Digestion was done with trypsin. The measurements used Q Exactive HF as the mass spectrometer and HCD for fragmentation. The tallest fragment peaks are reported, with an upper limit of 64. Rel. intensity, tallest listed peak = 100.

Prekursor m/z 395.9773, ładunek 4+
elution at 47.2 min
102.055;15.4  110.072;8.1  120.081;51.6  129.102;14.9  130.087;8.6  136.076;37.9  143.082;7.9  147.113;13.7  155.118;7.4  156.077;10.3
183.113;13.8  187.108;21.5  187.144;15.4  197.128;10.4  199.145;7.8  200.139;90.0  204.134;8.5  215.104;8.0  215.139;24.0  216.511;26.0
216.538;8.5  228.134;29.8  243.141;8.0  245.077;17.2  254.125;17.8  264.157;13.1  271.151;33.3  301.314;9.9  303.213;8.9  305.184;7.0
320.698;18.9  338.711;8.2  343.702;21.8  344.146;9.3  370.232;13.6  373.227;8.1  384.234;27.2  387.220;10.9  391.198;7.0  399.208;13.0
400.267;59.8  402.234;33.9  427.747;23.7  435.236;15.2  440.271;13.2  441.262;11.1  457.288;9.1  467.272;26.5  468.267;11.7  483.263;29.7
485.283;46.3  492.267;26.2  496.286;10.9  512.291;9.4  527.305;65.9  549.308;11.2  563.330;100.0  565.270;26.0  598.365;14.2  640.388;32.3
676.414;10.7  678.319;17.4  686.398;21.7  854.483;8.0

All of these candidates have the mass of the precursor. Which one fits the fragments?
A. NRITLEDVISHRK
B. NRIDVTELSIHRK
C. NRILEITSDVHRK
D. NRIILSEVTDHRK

A, NRITLEDVISHRK. The b and y ions that match come to 15 for A, 7 for B, 6 for C and 5 for D.

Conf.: 0.99
Peak annotations:
- imm. E, 102.055
- imm. H, 110.072
- y1-18, 129.102
- y1-17, 130.087
- y1, 147.113
- b2-17, 254.125
- y4^2, 264.157
- b2, 271.151
- y2, 303.213
- y5^2, 320.698
- int EDV, 344.146
- y6^2, 370.232
- b3, 384.234
- y7^2, 427.747
- y3, 440.271
- a4, 457.288
- b4-18, 467.272
- y8-18^2, 483.263
- b4, 485.283
- y8^2, 492.267
- y4, 527.305
- b5, 598.365
- y5, 640.388
- y7, 854.483